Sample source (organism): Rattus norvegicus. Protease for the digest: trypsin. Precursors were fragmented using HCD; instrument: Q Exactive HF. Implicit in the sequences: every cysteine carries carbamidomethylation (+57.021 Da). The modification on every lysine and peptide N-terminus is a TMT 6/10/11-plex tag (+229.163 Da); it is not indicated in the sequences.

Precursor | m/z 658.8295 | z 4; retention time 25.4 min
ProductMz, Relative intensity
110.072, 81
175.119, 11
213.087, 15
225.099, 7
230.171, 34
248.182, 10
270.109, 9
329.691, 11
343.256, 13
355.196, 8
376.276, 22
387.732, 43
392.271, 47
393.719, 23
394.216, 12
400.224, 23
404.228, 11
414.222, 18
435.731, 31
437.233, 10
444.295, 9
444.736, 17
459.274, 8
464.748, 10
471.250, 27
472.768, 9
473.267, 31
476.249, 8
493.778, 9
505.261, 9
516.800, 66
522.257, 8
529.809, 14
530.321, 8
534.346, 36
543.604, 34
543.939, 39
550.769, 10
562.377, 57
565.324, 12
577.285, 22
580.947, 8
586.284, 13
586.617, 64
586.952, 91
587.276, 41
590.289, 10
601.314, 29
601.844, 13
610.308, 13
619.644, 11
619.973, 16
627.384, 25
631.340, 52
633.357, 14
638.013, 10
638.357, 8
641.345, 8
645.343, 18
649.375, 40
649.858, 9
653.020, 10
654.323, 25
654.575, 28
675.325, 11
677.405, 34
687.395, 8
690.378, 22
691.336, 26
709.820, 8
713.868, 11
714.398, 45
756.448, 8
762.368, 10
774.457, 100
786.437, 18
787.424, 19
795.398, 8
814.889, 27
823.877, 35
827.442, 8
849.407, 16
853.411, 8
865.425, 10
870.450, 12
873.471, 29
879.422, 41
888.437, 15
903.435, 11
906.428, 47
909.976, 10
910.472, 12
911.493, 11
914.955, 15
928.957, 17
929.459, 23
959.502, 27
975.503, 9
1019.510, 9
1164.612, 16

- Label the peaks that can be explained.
  m/z 376.276: y1 +K
m/z 534.346: y3 +GT
m/z 649.375: y4 +D
m/z 786.437: y5 +H
m/z 393.719: y5(2+)
m/z 873.471: y6 +S
m/z 437.233: y6(2+)
m/z 493.778: y7(2+) +I
m/z 795.398: y13(2+)
m/z 903.435: y15(2+) +TD
m/z 633.357: b3 +QFQ
m/z 690.378: b4 +G
m/z 827.442: b5 +H
m/z 414.222: b5(2+)
m/z 464.748: b6(2+) +T
m/z 522.257: b7(2+) +D
m/z 550.769: b8(2+) +G
m/z 586.284: b9(2+) +A
m/z 709.820: b11(2+) +SC
m/z 823.877: b13(2+) +ID
m/z 910.472: b6-18
m/z 577.285: b9-18(2+)
m/z 654.323: parent-18(4+)
m/z 654.575: parent-17(4+)
m/z 110.072: immonium H
m/z 230.171: intact tag

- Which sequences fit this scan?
  QFQGHTDGASCIDISHDGTK
How sure: high
Likely co-fragmented peptide: EGGQLPPGHSVQDGVLR (3+), giving y1 175.119, y4 444.295, b4 601.314, b5 714.398, y11 1164.612